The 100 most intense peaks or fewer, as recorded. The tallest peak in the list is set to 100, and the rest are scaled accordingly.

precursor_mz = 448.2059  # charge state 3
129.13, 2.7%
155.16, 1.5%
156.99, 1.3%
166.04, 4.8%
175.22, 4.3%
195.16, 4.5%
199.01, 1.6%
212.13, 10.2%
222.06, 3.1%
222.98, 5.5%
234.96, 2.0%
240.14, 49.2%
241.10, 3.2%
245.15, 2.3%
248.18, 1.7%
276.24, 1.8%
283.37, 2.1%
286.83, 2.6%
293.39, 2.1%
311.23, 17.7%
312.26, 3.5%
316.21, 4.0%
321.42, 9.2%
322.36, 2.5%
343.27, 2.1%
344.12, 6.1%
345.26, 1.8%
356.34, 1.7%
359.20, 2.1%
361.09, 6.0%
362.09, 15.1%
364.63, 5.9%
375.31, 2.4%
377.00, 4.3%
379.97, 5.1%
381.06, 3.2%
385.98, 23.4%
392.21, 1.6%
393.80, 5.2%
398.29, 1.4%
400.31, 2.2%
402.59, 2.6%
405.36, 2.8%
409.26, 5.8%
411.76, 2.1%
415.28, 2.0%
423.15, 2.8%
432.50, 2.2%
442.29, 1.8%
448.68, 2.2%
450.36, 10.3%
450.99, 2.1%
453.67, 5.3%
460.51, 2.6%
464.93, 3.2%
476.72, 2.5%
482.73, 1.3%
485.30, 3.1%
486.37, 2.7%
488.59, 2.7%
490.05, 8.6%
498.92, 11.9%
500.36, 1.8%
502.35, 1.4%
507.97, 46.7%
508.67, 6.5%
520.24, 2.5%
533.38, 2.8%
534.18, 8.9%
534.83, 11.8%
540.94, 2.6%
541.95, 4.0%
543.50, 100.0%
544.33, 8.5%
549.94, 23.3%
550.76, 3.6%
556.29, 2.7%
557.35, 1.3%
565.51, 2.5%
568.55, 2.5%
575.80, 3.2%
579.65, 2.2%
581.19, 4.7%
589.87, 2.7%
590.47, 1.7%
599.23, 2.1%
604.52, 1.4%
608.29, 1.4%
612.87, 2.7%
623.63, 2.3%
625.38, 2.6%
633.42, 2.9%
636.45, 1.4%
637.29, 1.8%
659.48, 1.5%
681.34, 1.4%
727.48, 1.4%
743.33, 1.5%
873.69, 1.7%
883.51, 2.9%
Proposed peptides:
* EQADEERYFR (confidence 0.99)
Monoisotopic mass: 1341.5949 Da | Precursor error: +0.7 ppm | Bonds covered: 7 of 9 | Precursor neutral mass: 1341.596 Da
Explained peaks:
y1	175.22
b2-H2O	240.14
b3-H2O	311.23
y4++	321.42
y5++	385.98
y6++	450.36
y3	485.30
y7-H2O++	498.92
y7++	507.97
y8-H2O++	534.18
y8++	543.50

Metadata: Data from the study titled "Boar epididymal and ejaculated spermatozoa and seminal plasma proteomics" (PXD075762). Sample from Sus scrofa domesticus. Sample conditions: strain: Pietrain; material: epididymal spermatozoa; health: mature fertile; fraction: gel band 19; extract: SDS extraction, SDS-PAGE in-gel tryptic digest. The peptides come from proteins digested with trypsin. Acquired on LTQ Orbitrap Velos with CID. Expect fragment mass errors of up to 0.5 m/z.